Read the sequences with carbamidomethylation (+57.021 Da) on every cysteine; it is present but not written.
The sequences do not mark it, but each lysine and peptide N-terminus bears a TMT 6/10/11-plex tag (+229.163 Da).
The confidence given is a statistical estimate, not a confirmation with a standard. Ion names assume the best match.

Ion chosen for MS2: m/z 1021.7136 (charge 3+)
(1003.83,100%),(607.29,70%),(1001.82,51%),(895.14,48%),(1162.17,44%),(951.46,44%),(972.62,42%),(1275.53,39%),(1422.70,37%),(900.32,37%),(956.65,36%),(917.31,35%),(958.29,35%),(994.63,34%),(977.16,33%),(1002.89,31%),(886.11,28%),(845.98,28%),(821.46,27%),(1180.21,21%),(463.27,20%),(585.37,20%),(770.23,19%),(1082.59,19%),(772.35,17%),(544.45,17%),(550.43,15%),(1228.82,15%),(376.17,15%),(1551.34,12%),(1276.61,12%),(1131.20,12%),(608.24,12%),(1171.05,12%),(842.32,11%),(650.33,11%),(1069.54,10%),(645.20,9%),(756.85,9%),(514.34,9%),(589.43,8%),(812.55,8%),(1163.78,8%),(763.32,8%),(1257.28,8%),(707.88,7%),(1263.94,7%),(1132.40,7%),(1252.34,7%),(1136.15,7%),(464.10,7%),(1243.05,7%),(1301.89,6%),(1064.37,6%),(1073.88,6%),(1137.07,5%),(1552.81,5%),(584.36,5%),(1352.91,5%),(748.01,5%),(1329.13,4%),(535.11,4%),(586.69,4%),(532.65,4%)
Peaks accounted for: y1 376.17, y2 463.27, y3 550.43, y4 607.29, y5 770.23, y8++ 584.36, y11++ 756.85, y12++ 821.46, y13++ 895.14, y14++ 951.46, y16++ 1082.59, b6 900.32, b8 1162.17, b9 1275.53, b10 1422.70, b11 1551.34, b18++ 1228.82, y8-H3PO4 1069.54, y8-H3PO4++ 535.11, y10-H3PO4++ 650.33, y11-H3PO4++ 707.88, y12-H3PO4++ 772.35, y12-H2O++ 812.55, y13-H3PO4++ 845.98, b7-H3PO4 917.31, b8-H3PO4 1064.37, b13-H3PO4++ 842.32, b18-H3PO4++ 1180.21, y4-H2O or b9-H3PO4++ 589.43, y2 13C 464.10, y4 13C 608.24, b9 13C 1276.61
Top hit: DSGS(ph)DEDFLM(ox)EDDDDS(ph)DYGSSK (prob. 50%); DS(ph)GSDEDFLM(ox)EDDDDS(ph)DYGSSK (prob. 50%)
Protein match: Nuclear ubiquitous casein and cyclin-dependent kinase substrate 1 (NUCKS1, Q9H1E3)
Organism: Homo sapiens
Observed mass: 3062.119 Da

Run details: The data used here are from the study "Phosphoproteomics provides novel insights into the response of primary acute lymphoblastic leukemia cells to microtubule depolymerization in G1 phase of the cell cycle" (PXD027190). The sample under study is from Homo sapiens. The sample: strain: ALL-5 primary acute lymphoblastic leukemia cells; material: cells (G1 phase, elutriated); health: acute lymphoblastic leukemia; medium: Iscove's Modified Dulbecco's Medium with supplements; extract: phosphopeptide enriched (TiO2 and Fe-NTA). The protease used was trypsin. Measured on Orbitrap Fusion Lumos. MS2 resolution: low (0.5 m/z tolerance).